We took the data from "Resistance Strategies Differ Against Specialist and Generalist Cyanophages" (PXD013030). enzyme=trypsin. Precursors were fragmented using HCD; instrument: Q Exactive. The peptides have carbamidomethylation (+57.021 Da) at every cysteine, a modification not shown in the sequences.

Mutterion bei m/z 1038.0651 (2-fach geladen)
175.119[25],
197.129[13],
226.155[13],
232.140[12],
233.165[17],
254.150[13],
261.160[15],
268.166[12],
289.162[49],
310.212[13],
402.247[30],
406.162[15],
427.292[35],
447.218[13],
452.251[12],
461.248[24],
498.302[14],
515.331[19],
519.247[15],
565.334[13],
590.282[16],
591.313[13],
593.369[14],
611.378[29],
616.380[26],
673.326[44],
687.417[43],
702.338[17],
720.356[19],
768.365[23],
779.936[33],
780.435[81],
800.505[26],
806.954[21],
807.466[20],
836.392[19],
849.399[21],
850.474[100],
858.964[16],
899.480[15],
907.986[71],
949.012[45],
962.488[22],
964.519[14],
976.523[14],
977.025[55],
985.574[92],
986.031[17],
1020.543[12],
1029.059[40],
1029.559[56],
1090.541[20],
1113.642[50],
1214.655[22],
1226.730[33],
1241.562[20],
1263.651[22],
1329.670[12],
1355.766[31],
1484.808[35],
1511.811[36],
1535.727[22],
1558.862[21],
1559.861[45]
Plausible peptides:
#1 FLN[+0.9840]SKEELQGQIATLLGGR: near certain
Calculated monoisotopic mass: 2074.1059 Da
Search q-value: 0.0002
Order not shown by the fragments: G10-Q11
Peak identities:
175.119,y1
232.140,y2
233.165,a2
261.160,b2
289.162,y3
402.247,y4
498.302,y5-NH3
515.331,y5
591.313,b5
616.380,y6
687.417,y7
702.338,b6-H2O
720.356,b6
800.505,y8
806.954,y15++
849.399,b7
850.474,y16++
899.480,y17-NH3++
907.986,y17++
962.488,b8
964.519,y18++
985.574,y10
1029.059,p-H2O++
1029.559,p-NH3++
1090.541,b9
1113.642,y11
1226.730,y12
1355.766,y13
1484.808,y14